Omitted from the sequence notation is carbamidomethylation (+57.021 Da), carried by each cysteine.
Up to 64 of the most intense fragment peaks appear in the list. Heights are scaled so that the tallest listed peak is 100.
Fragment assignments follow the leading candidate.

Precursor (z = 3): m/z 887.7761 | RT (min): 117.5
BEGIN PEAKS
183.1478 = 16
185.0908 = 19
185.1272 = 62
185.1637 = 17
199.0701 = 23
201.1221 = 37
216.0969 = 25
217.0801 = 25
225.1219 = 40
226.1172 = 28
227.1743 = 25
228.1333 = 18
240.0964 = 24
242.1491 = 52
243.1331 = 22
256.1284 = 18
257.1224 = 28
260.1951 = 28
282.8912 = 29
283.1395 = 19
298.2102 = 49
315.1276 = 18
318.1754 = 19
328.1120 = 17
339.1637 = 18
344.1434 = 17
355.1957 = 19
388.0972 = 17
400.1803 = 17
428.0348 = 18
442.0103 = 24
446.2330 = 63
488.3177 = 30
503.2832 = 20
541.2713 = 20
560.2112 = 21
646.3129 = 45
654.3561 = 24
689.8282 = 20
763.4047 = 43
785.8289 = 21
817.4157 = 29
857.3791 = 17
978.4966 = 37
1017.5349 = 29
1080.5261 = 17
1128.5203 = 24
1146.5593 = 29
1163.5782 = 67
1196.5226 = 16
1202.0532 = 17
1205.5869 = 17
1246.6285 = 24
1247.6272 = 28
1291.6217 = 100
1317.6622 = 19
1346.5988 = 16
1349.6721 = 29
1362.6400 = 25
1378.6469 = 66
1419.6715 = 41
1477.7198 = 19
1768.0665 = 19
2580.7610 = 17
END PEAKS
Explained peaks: b2-NH3 at 225.1219, b2 at 242.1491, y4 at 541.2713, y5 at 654.3561, y6 at 817.4157, y8 at 1017.5349, y21-NH3²⁺ at 1202.0532, y11 at 1362.6400, y12 at 1419.6715
Assignment: LQQSELSLDDLGSEESLYIQEHK
Confidence: 90%
Modifications: none; Theoretical neutral mass: 2660.2817 Da; Precursor error: +9.3 ppm; Share of listed intensity explained: 15%; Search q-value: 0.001; Species: Sparus aurata; Precursor neutral mass: 2660.306 Da

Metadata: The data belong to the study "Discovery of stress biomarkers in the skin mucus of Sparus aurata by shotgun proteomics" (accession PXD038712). organism=Sparus aurata. The sample: material: skin mucus; treatment: hypoxia. The protein sample was treated with trypsin for digestion. Note that the instrument was Q Exactive.